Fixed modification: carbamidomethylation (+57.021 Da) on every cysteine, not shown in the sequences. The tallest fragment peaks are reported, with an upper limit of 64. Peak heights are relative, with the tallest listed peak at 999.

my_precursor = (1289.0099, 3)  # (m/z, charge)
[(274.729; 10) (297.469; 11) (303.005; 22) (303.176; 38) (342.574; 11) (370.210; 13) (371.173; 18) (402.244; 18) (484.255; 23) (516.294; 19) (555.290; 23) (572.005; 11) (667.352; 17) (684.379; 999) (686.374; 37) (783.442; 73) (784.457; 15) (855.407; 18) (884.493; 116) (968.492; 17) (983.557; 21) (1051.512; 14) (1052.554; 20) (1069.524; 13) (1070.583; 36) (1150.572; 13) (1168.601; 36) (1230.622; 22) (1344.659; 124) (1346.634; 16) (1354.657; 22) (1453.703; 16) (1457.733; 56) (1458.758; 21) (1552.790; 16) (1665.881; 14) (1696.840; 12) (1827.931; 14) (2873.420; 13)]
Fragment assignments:
- 303.176: y2
- 370.210: int. LQQ
- 371.173: b3
- 402.244: y3
- 484.255: b4
- 516.294: y4
- 555.290: b5
- 667.352: y6-NH3
- 684.379: y6
- 783.442: y7
- 855.407: b8
- 884.493: y8
- 968.492: b9
- 983.557: y9
- 1051.512: b10-H2O
- 1069.524: b10
- 1070.583: y10
- 1150.572: b11-H2O
- 1168.601: b11
- 1230.622: y11
- 1344.659: y13
- 1354.657: b13
- 1457.733: y14
- 1552.790: b15
- 1665.881: b16
- 1696.840: y16-NH3
Proposed peptides: {"SPWLAGNELTVADVVLWSVLQQIGGCSVTVPANVQR via the M+1 peak": "75%", "SPWLAGNELTVADVVLWSVLQ(+0.98)QIGGCSVTVPANVQR": "5%", "SPWLAGNELTVADVVLWSVLQQ(+0.98)IGGCSVTVPANVQR": "5%"}
Source protein: Aminoacyl tRNA synthase complex-interacting multifunctional protein 2 (AIMP2, Q13155)
Residues: 266-301
Organism: Homo sapiens
Measured neutral mass: 3864.008 Da (M+1 peak)

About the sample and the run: Sample origin: Homo sapiens. Sample details: material: cell line; strain: OVKATE. Protein digestion was performed with trypsin. MS/MS fragmentation: HCD.